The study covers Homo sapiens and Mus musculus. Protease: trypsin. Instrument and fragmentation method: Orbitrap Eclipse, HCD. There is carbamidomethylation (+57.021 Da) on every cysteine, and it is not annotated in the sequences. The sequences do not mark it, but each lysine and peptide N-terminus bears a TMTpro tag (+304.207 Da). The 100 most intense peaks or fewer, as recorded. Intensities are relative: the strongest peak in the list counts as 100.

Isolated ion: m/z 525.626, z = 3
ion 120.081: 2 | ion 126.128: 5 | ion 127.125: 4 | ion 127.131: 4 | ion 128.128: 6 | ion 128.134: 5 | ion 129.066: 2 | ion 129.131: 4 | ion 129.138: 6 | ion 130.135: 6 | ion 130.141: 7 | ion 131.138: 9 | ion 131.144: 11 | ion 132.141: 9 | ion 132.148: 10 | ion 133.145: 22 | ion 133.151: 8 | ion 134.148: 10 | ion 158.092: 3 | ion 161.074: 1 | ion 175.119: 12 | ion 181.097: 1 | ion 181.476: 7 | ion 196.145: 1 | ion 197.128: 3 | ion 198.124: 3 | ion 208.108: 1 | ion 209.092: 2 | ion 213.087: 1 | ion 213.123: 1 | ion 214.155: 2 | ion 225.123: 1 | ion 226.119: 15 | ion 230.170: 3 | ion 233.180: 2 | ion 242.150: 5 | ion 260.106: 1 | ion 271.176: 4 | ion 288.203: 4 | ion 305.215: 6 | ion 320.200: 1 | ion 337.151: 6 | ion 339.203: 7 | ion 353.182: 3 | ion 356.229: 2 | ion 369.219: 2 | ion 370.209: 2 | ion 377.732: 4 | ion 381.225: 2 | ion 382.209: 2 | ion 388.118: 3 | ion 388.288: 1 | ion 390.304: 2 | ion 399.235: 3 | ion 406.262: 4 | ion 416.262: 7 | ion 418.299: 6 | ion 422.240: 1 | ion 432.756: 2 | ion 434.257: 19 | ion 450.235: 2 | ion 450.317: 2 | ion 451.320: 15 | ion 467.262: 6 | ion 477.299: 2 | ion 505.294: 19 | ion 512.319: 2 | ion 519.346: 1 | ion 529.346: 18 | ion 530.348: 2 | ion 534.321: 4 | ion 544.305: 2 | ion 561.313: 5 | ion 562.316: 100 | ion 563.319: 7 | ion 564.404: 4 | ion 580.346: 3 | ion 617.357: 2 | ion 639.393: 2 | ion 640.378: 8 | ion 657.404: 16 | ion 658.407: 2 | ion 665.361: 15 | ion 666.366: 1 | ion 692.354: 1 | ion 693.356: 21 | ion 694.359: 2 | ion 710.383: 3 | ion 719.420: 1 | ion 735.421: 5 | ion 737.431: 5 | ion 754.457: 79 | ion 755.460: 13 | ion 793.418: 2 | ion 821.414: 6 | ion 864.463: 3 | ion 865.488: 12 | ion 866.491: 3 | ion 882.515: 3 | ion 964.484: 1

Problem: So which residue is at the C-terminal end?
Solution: Arginine, i.e. R.

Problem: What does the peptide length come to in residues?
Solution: 11 residues.

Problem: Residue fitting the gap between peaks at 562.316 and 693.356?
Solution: Gap: 131.040 | Match: methionine (M) | Residue mass: 131.040

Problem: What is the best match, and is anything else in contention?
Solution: EAGMQPQLQIR (confidence 0.99)

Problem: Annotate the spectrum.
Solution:
126.128,reporter ion
127.125,reporter ion
127.131,reporter ion
128.128,reporter ion
128.134,reporter ion
129.066,AG internal
129.131,reporter ion
129.138,reporter ion
130.135,reporter ion
130.141,reporter ion
131.138,reporter ion
131.144,reporter ion
132.141,reporter ion
132.148,reporter ion
133.145,reporter ion
133.151,reporter ion
134.148,reporter ion
158.092,y1-NH3
175.119,y1
198.124,QP-CO internal
214.155,QL-CO internal
226.119,QP internal
242.150,QL internal
260.106,MQ internal
271.176,y2-NH3
288.203,y2
305.215,whole tag
339.203,PQL internal
369.219,y6-NH3 2+
370.209,QLQ internal
377.732,y6 2+
399.235,y3-NH3
406.262,a1
416.262,y3
434.257,b1
467.262,QPQL internal
477.299,a2
505.294,b2
512.319,y4-NH3
529.346,y4
530.348,y4 13C
534.321,a3
544.305,b3-H2O
562.316,b3
563.319,b3 13C
580.346,PQLQI internal
640.378,y5-NH3
657.404,y5
658.407,y5 13C
665.361,a4
666.366,a4 13C
693.356,b4
694.359,b4 13C
737.431,y6-NH3
754.457,y6
755.460,y6 13C
793.418,a5
821.414,b5
865.488,y7-NH3
866.491,y7-NH3 13C
882.515,y7

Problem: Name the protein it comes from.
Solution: Hypoxia up-regulated protein 1 (HYOU1, Q9Y4L1, Homo sapiens), residues 252 to 262 (other genes whose proteins hold it: 1).